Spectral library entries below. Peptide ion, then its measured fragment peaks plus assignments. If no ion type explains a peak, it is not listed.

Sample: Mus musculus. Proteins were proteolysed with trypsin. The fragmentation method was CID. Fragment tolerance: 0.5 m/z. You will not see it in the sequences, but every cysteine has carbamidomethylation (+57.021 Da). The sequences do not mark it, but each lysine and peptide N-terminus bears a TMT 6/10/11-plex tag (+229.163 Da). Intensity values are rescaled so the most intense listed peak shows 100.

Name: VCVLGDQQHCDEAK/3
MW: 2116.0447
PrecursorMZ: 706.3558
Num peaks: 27
376.2 21 y1
377.3 5 y1 M+1
447.1 18 y2
494.8 30 y6^2
576.3 26 y3
588.0 10 b3
589.1 3 b3 M+1
622.8 17 y8^2
633.8 37 b9^2
671.3 10 y9-18^2
691.1 42 y4
692.1 13 y4 M+1
700.4 100 precursor-18^3
758.2 5 b5
765.3 8 y11^2
771.3 37 b11^2
835.7 40 b12^2
851.1 51 y5
852.1 12 y5 M+1
871.3 14 b13^2
873.4 70 b6
894.8 16 y13^2
988.1 15 y6
989.1 5 y6 M+1
1001.3 13 b7
1002.4 3 b7 M+1
1129.3 22 b8
Match probability: 0.99